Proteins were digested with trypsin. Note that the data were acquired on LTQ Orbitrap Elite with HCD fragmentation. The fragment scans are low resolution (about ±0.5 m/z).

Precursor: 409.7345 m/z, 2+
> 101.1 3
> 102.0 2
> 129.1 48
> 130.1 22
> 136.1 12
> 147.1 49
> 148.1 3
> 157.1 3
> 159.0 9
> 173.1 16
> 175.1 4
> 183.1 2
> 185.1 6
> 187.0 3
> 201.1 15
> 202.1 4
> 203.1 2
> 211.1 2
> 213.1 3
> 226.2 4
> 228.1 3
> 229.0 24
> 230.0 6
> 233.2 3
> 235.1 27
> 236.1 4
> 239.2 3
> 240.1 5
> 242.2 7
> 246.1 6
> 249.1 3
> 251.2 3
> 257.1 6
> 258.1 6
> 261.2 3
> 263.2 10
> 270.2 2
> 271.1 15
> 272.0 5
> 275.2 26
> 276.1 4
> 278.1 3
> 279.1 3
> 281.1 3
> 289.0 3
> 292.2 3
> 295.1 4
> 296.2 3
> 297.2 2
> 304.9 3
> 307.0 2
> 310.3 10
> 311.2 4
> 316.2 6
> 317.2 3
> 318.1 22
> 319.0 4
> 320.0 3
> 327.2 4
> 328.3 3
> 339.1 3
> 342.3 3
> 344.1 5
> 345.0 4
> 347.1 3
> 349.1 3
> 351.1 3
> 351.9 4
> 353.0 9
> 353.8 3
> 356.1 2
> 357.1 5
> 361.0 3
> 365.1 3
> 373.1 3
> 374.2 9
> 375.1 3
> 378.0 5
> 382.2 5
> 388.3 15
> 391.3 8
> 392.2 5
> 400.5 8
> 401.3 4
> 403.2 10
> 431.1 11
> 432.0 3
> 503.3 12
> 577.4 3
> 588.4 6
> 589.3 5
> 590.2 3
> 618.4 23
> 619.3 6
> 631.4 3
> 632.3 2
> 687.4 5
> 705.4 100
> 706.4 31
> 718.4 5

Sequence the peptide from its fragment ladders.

The precursor ion (m/z 409.7345, charge 2+) has a neutral mass of 817.454 Da.

From a start of water plus a proton (19.018), the y ions read from the C-terminal end:
y1 147.1: +128.1 = K/Q
y2 275.2: +128.1 = K/Q
y3 388.3: +113.1 = L/I
y4 503.3: +115.0 = D
y5 618.4: +115.1 = D
y6 705.4: +87.0 = S
The whole peptide (MH+) lies 113.1 above the last y ion, matching L/I

b series from the N-terminal end, starting value H+ (1.007):
b2 201.1: +200.1 = a gap that could be A + E, or C + P, or L/I + S, or T + V
b3 316.2: +115.1 = D
b4 431.1: +114.9 = D
End of the b ladder to MH+ - H2O: 369.4 = unidentified residues

So the match is ISDDIKK, and its mass works out to 817.455 Da. Telling L from I or K from Q takes more than these masses.

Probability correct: 99%
Matched peaks: 129.1 (y_1-H2O), 147.1 (y_1), 173.1 (a_2), 183.1 (b_2-H2O), 201.1 (b_2), 257.1 (y_2-H2O), 258.1 (y_2-NH3), 275.2 (y_2), 316.2 (b_3), 388.3 (y_3), 403.2 (a_4), 431.1 (b_4), 432.0 (b_4 iso1), 503.3 (y_4), 618.4 (y_5), 619.3 (y_5 iso1), 687.4 (y_6-H2O), 705.4 (y_6), 706.4 (y_6 iso1)